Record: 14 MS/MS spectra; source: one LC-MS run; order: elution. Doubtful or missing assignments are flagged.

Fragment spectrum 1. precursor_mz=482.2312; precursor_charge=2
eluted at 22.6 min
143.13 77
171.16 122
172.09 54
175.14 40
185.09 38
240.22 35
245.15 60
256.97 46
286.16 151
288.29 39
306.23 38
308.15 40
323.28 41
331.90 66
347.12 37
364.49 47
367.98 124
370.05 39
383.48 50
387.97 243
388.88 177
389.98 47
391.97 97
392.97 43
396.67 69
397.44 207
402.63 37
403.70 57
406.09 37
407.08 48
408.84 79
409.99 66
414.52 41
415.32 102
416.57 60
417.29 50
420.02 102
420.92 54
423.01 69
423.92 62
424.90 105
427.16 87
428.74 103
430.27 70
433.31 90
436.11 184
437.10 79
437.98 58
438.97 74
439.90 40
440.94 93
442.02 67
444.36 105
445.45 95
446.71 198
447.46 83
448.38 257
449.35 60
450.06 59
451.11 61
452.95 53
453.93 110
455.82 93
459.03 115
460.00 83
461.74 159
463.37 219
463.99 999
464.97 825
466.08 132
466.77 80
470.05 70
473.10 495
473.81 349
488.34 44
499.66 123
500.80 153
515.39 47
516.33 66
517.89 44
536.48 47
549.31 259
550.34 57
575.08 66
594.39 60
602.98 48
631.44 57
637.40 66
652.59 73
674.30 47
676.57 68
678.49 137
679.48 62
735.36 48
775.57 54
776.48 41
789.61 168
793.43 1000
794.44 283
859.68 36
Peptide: AVDETC[+57.0215]IR
How sure: 95%
Mods: carbamidomethylation on C6
Share of listed intensity explained: 30%
Peak annotations: y1 +R = 175.14; y2 +I = 288.29; y3 +C[+57.0215] = 448.38; y4 +T = 549.31; y5 +E = 678.49; y6 +D = 793.43; y6 2+ = 397.44; b2 +AV = 171.16; b3 +D = 286.16; b4 +E = 415.32; b5 +T = 516.33; y3-H2O = 430.27; a2 = 143.13; precursor-H2O 2+ = 473.10; y3 13C = 449.35; y4 13C = 550.34; y5 13C = 679.48; y6 13C = 794.44

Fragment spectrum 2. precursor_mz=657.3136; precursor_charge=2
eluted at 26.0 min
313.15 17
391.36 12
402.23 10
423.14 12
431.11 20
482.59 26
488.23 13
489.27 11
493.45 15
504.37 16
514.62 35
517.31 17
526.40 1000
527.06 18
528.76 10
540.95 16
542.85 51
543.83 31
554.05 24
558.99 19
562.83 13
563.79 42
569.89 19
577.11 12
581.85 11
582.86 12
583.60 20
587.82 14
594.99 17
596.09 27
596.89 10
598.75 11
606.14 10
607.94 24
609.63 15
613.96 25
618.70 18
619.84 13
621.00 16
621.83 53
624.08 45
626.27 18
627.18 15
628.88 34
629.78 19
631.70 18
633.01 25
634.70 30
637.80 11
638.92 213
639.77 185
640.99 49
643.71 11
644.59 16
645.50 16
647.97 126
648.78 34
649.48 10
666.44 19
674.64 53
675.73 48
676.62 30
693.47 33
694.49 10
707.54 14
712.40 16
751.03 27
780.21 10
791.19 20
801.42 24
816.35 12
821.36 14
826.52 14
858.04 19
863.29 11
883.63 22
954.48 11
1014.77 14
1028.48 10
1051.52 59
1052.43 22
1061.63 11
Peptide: VYPAGSC[+57.0215]PYTAK
How sure: 45%
Peak annotations: y10 = 1051.52; y10 2+ = 526.40; y11 2+ +Y = 607.94; b4 = 431.11; precursor-H2O 2+ = 647.97; y10 13C = 1052.43

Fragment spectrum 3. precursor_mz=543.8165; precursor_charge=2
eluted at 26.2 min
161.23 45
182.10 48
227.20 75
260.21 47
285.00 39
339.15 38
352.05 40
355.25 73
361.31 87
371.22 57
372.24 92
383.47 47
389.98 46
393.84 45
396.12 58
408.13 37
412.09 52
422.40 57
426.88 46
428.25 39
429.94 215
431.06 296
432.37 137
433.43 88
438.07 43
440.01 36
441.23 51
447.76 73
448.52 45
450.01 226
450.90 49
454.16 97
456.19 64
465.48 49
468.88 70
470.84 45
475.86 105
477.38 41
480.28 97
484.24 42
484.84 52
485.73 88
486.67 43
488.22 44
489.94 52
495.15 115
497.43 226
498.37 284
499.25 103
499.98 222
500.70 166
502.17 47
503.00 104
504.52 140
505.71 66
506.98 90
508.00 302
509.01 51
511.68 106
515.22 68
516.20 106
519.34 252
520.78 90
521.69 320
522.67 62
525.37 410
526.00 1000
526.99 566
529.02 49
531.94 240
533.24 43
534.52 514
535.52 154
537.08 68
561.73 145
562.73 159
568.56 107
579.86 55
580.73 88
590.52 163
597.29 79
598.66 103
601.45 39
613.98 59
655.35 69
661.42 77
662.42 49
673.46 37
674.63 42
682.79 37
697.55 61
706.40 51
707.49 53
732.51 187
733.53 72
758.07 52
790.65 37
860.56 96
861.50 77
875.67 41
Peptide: ILQAAASASVR
How sure: 85%
Mods: none
Share of listed intensity explained: 21%
Peak annotations: y3 +SVR = 361.31; y4 +A = 432.37; y5 +S = 519.34; y6 +A = 590.52; y7 +A = 661.42; y8 +A = 732.51; y9 +Q = 860.56; y9 2+ = 431.06; b2 +IL = 227.20; b3 +Q = 355.25; b5 +AA = 497.43; b6 +A = 568.56; precursor-H2O 2+ = 534.52; y8 13C = 733.53

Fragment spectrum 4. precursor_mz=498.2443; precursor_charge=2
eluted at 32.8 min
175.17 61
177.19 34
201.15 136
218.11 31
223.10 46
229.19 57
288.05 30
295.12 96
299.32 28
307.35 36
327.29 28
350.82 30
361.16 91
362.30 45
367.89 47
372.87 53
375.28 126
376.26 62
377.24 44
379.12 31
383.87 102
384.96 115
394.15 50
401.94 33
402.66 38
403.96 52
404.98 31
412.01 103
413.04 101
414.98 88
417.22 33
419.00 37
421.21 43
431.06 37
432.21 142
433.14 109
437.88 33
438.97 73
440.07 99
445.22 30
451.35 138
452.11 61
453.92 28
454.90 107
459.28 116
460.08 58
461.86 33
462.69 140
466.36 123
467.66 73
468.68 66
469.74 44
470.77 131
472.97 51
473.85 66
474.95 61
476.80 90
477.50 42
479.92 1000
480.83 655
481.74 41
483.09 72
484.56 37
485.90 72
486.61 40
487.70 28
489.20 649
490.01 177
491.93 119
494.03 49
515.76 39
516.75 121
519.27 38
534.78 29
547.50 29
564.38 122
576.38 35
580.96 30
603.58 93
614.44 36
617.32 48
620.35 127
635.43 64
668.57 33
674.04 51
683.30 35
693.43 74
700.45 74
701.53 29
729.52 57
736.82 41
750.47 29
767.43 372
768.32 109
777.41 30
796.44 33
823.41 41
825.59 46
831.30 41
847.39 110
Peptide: DIFTSAGER
How sure: 75%
Peak annotations: y1 +R = 175.17; y3 +GE = 361.16; y4 +A = 432.21; y5 +S = 519.27; y6 +T = 620.35; y7 +F = 767.43; b2 +DI = 229.19; b5 +FTS = 564.38; b6 +A = 635.43; b4-H2O = 459.28; b6-H2O = 617.32; a2 = 201.15; precursor-H2O 2+ = 489.20; y7 13C = 768.32

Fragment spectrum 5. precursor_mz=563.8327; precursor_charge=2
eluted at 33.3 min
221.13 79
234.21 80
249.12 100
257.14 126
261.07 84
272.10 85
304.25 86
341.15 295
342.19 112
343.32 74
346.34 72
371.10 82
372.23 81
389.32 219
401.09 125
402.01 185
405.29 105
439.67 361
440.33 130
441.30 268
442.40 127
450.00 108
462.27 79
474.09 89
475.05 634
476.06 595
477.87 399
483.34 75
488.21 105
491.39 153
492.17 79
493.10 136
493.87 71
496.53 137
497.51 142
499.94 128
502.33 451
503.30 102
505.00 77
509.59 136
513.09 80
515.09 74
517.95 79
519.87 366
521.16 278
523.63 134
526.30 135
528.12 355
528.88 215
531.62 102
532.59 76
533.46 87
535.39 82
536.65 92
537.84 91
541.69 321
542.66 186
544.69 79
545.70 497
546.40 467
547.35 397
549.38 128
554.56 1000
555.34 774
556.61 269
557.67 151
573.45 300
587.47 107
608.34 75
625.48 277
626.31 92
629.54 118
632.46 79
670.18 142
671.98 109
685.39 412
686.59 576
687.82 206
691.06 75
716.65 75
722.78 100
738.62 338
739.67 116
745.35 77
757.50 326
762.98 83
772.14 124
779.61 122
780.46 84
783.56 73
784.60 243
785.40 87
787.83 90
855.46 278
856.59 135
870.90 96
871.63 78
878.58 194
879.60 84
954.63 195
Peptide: GAQIAIAIQNK
How sure: 99%
Mods: none
Share of listed intensity explained: 18%
Peak annotations: y2 +NK = 261.07; y3 +Q = 389.32; y4 +I = 502.33; y5 +A = 573.45; y6 +I = 686.59; y7 +A = 757.50; b3 +GAQ = 257.14; b5 +IA = 441.30; b7 +IA = 625.48; b8 +I = 738.62; b7-NH3 = 608.34; y4 13C = 503.30; b7 13C = 626.31; b8 13C = 739.67

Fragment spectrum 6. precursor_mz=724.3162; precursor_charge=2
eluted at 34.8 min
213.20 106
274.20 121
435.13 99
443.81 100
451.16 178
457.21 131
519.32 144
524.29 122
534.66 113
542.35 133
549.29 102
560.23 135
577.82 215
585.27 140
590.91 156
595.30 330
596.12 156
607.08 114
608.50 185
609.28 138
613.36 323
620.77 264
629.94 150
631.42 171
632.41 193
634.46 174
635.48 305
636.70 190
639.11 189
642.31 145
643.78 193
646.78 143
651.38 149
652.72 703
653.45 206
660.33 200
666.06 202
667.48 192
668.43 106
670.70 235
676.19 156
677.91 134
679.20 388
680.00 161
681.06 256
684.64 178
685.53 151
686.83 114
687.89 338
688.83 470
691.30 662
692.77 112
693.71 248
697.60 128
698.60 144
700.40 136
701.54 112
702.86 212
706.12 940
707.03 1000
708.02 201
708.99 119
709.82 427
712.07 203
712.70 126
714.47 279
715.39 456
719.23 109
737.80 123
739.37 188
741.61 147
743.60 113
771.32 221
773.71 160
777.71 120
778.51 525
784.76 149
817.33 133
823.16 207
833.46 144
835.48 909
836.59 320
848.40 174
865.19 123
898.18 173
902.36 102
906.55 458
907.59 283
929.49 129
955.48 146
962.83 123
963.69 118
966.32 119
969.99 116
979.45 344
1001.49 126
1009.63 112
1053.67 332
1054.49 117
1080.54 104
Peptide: GSSYFAGSGDMNVR
How sure: 99%
Mods: none
Share of listed intensity explained: 29%
Peak annotations: y4 = 519.32; y5 +D = 634.46; y6 +G = 691.30; y7 +S = 778.51; y8 +G = 835.48; y9 +A = 906.55; y10 +F = 1053.67; y12 2+ +SY = 652.72; b5 = 542.35; b6 +A = 613.36; b10 = 929.49; b5-H2O = 524.29; b6-H2O = 595.30; precursor-H2O 2+ = 715.39; b6-H2O 13C = 596.12; y8 13C = 836.59; y9 13C = 907.59; y10 13C = 1054.49

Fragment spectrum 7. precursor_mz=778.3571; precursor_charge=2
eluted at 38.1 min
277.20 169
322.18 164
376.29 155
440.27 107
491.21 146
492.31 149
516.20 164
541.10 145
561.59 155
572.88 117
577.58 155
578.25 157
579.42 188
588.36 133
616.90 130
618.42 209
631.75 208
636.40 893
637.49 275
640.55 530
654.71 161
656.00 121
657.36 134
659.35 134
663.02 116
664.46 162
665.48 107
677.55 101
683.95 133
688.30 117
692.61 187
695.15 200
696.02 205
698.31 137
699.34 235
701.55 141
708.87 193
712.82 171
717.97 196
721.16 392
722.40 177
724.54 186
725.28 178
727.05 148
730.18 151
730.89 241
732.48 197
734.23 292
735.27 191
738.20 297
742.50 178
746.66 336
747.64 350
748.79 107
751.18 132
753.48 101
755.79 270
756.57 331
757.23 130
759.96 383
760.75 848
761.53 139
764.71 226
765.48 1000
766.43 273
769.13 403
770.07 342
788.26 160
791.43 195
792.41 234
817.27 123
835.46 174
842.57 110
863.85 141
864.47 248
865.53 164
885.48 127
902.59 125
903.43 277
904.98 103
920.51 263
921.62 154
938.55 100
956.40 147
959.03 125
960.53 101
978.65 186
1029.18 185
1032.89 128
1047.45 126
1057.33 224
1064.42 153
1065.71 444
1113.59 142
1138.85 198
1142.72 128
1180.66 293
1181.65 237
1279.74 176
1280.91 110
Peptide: none found

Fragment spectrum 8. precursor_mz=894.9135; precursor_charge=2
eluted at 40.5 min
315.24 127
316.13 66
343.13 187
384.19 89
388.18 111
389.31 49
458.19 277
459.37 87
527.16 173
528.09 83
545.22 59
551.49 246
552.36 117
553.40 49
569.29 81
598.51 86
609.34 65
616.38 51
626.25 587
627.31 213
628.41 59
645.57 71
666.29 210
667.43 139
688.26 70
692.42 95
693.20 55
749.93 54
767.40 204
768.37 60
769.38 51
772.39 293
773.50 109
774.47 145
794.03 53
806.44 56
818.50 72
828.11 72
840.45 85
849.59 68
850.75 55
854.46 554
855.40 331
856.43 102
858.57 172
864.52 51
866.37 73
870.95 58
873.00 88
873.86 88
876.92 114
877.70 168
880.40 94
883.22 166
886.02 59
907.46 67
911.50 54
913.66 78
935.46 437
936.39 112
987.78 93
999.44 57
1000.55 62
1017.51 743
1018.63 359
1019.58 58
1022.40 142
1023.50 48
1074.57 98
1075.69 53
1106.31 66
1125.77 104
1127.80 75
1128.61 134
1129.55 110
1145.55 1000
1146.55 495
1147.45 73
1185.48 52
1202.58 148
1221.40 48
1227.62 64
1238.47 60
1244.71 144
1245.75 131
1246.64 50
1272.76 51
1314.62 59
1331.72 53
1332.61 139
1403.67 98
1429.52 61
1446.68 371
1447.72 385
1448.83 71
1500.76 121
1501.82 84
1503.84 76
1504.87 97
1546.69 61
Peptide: no confident match

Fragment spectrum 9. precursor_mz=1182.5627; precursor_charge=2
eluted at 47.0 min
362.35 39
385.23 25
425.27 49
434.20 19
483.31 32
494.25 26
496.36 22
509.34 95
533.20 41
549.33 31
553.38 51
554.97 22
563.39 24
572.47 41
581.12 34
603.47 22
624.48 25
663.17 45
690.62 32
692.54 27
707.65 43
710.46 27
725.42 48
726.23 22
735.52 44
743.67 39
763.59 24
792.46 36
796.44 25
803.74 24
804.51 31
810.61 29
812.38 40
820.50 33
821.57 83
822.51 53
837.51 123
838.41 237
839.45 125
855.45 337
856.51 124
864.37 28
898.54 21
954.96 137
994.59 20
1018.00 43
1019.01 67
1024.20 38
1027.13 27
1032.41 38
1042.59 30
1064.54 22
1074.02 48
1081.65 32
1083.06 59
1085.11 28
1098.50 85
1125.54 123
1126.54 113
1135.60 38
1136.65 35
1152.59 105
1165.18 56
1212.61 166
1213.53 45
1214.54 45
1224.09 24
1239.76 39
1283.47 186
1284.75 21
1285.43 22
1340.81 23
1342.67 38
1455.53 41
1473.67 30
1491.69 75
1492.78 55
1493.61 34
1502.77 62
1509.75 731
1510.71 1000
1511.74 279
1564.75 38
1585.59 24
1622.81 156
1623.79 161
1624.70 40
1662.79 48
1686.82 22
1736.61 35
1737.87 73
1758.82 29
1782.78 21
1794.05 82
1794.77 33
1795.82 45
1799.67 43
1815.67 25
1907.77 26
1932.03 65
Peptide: SLEQLGNLPEASTC[+57.0215]TTLDC[+57.0215]VR
How sure: 99%
Mods: carbamidomethylation on C14 and carbamidomethylation on C19
Share of listed intensity explained: 43%
Peak annotations: y3 +C[+57.0215]VR = 434.20; y4 +D = 549.33; y7 +TTL = 864.37; y9 +TC[+57.0215] = 1125.54; y10 +S = 1212.61; y11 +A = 1283.47; y13 +PE = 1509.75; y14 +L = 1622.81; y16 +GN = 1794.05; y18 2+ +QL = 1018.00; b8 = 855.45; b10 +PE = 1081.65; b11 +A = 1152.59; b12 +S = 1239.76; b13 +T = 1340.81; y13-H2O = 1491.69; b5-H2O = 553.38; b7-NH3 = 725.42; b8-H2O = 837.51; b8-NH3 = 838.41; b10-NH3 = 1064.54; b11-NH3 = 1135.60; b7-NH3 13C = 726.23; b8-NH3 13C = 839.45; b8 13C = 856.51; y10 13C = 1213.53; y14 13C = 1623.79

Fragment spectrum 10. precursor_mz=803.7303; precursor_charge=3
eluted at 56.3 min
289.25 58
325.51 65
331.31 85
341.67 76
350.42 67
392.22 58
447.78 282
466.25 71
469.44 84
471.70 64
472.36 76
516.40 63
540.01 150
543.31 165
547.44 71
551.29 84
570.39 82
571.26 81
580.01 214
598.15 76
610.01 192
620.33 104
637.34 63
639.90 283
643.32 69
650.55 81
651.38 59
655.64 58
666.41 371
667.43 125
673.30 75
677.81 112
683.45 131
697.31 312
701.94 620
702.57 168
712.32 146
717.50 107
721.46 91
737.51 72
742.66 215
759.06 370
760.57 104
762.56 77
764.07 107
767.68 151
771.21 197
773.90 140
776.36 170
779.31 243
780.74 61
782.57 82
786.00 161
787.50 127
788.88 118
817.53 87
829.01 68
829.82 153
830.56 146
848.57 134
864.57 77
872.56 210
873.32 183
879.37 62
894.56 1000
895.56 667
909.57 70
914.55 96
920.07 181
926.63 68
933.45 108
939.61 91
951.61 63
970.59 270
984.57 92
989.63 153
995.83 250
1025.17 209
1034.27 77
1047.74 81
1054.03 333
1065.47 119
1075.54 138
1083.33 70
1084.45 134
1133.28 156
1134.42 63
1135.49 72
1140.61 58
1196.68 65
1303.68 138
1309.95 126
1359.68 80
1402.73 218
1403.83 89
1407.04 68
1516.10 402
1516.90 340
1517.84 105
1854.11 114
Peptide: LEVEVLNEAYNAGLPMPVQHAD
How sure: 99%
Mods: none
Share of listed intensity explained: 36%
Peak annotations: y6 = 666.41; y8 +PM = 894.56; y8 2+ = 447.78; y11 +AGL = 1135.49; y14 2+ +AYN = 742.66; y20 2+ = 1084.45; b5 = 570.39; b6 +L = 683.45; b8 +NE = 926.63; b12 2+ = 673.30; b13 +G = 1402.73; b13 2+ = 701.94; b14 +L = 1516.10; b16 2+ +PM = 872.56; y5-H2O = 551.29; y9-H2O = 989.63; b8-NH3 = 909.57; y6 13C = 667.43; y8 13C = 895.56; b13 13C = 1403.83; b14 13C = 1516.90

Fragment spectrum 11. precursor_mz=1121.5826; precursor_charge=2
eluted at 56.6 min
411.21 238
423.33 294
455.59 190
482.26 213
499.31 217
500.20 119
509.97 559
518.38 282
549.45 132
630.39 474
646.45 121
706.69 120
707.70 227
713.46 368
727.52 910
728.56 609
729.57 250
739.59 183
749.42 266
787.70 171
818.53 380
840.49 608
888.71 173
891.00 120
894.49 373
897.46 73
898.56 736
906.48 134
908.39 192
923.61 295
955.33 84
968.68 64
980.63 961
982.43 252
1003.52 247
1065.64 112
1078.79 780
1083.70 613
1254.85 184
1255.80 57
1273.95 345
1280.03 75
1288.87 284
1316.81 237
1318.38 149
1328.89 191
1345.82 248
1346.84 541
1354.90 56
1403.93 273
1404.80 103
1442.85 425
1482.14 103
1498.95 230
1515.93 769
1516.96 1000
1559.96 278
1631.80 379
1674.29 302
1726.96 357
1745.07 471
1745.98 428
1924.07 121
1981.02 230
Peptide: none found

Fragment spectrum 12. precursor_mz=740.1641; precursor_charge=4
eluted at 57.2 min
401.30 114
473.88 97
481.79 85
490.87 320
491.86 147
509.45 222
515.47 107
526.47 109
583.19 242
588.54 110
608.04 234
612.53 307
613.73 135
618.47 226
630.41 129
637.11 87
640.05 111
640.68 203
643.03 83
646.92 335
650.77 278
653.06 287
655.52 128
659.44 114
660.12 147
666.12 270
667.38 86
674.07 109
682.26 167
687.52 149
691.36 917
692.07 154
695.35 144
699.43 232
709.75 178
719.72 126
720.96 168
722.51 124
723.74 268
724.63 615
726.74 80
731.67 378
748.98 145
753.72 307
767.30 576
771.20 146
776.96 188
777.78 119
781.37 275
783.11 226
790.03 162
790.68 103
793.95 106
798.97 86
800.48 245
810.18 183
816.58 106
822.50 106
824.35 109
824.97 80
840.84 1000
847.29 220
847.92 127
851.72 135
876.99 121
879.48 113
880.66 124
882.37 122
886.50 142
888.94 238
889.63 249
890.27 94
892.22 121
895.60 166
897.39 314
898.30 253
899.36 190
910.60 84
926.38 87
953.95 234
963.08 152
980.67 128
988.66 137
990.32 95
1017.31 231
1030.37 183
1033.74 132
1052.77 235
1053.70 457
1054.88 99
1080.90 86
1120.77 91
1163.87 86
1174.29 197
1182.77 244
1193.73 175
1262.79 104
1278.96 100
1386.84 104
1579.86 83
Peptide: EIDRPAAQVALNWLAQKPGVTSPLVGAR
How sure: 99%
Mods: none
Share of listed intensity explained: 25%
Peak annotations: y5 = 515.47; y6 +P = 612.53; y7 +S = 699.43; y8 +T = 800.48; y11 +PGV = 1053.70; y14 2+ +AQK = 691.36; y16 2+ +WL = 840.84; y17 2+ +N = 897.39; b9 = 980.67; b9 2+ = 490.87; b10 2+ +A = 526.47; b12 2+ +LN = 640.05; b15 2+ +WLA = 824.97; b19 2+ or y20-H2O 2+ = 1030.37; b24 2+ or b12 = 1278.96; y6 13C = 613.73; y11 13C = 1054.88

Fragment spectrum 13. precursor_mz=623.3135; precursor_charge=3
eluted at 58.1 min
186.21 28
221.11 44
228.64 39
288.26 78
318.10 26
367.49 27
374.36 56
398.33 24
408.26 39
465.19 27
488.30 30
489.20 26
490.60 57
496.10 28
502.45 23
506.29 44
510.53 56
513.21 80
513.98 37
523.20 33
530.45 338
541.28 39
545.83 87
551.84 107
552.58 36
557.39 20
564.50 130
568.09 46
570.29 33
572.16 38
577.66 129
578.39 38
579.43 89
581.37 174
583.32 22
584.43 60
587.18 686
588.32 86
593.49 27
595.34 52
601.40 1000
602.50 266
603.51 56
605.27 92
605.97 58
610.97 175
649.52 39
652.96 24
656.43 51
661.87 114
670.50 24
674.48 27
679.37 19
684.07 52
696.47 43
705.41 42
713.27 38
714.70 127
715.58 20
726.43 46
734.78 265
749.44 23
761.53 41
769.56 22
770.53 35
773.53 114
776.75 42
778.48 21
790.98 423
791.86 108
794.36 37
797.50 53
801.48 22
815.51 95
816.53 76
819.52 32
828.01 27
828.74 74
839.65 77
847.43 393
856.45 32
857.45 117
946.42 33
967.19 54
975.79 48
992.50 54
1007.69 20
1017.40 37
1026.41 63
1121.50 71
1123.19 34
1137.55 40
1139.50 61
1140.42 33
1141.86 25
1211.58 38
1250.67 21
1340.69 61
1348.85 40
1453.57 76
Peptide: KFPEFEDC[+57.0215]TLAELIR
How sure: 99%
Mods: carbamidomethylation on C8
Share of listed intensity explained: 43%
Peak annotations: y2 +IR = 288.26; y4 +EL = 530.45; y5 +A = 601.40; y6 +L = 714.70; y7 +T = 815.51; y7 2+ = 408.26; y8 2+ +C[+57.0215] = 488.30; y9 2+ +D = 545.83; y11 2+ +FE = 684.07; b4 = 502.45; b5 +F = 649.52; b6 +E = 778.48; b9 2+ +DC[+57.0215]T = 577.66; b12 2+ +LAE = 734.78; b13 2+ +L = 790.98; b14 2+ +I = 847.43; y5-NH3 = 584.43; y6-H2O = 696.47; b9-NH3 = 1137.55; y5 13C = 602.50; y6 13C = 715.58

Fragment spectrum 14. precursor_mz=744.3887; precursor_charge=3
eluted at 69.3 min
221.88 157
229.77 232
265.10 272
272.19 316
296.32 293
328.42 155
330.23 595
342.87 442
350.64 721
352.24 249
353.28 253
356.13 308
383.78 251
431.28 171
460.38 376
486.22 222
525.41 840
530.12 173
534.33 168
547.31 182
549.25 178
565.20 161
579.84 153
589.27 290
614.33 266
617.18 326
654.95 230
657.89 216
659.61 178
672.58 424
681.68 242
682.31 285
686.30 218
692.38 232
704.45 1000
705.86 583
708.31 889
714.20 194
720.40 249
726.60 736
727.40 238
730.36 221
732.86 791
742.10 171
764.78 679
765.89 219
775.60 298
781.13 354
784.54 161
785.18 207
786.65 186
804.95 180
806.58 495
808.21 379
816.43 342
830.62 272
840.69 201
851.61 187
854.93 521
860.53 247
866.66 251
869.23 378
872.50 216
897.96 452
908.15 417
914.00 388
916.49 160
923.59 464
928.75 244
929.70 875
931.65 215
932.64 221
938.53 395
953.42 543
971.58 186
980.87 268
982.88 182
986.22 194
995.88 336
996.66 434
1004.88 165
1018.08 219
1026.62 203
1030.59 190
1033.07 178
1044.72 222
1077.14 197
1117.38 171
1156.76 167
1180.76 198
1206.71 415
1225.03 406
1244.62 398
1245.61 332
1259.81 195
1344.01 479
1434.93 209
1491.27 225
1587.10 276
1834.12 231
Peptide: NAGIFVSEILAEVIASETDPR
How sure: 90%
Mods: none
Share of listed intensity explained: 21%
Peak annotations: y2 +PR = 272.19; y5 +ETD = 617.18; y6 +S = 704.45; y7 +A = 775.60; y17 2+ = 938.53; b4 = 356.13; b9 = 931.65; b10 +L = 1044.72; b12 +AE = 1244.62; b13 +V = 1344.01; b13 2+ = 672.58; b15 2+ +IA = 764.78; b16 2+ +S = 808.21; b17 2+ +E = 872.50; b19 2+ +TD = 980.87; b10-H2O = 1026.62; b19-H2O 2+ = 971.58; b12 13C = 1245.61

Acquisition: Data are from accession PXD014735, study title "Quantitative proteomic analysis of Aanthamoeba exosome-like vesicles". Sample origin: Acanthamoeba castellanii. Sample details: strain: ATCC 30010; material: extracellular vesicles from culture supernatant; medium: PYG medium (proteose peptone yeast extract glucose); extract: exosome-like vesicle protein, trypsin digest, desalted. The sample was digested using trypsin. MS2 spectra: CID, acquired on LTQ Orbitrap. Fragment m/z values are accurate only to about 0.5.